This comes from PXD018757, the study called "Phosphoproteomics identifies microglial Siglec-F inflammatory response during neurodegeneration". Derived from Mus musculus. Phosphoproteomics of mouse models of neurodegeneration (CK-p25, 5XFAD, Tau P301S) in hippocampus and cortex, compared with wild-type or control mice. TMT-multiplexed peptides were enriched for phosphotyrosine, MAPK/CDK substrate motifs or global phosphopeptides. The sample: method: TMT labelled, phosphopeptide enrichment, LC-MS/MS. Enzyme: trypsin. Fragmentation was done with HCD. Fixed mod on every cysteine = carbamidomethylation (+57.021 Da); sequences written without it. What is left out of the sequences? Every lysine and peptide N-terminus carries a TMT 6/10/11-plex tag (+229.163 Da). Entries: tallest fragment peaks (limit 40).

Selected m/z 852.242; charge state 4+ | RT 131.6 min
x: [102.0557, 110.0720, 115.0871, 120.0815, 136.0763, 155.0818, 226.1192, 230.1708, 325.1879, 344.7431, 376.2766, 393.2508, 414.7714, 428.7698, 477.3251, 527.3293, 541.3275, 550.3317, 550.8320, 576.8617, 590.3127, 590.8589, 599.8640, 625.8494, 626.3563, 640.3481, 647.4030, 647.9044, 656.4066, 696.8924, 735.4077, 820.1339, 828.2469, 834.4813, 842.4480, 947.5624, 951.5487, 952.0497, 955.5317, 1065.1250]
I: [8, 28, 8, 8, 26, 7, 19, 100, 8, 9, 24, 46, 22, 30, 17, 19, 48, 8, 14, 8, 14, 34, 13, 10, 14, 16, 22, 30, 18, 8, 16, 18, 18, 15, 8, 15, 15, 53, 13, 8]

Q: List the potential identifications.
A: KES[+79.9663]APQVLLPEEEKIIVEETK
Confidence: 99%

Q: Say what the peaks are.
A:
376.28 y1
477.33 y2
735.41 y4
834.48 y5
947.56 y6
951.55 y12 2+
590.31 b6 2+
393.25 b3-H3PO4 2+
428.77 b4-H3PO4 2+
541.33 b6-H3PO4 2+
590.86 b7-H3PO4 2+
647.40 b8-H3PO4 2+
325.19 int. PQV
842.45 int. PEEEK
955.53 int. PEEEKI
102.06 imm. E
230.17 tag ion
647.90 b8-H3PO4 2+ iso1

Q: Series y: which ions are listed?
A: y1, y2, y4, y5, y6 and y12.

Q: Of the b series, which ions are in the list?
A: b6.

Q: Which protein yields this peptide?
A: Rho guanine nucleotide exchange factor 7 (Arhgef7, Q9ES28), residues 774 to 794.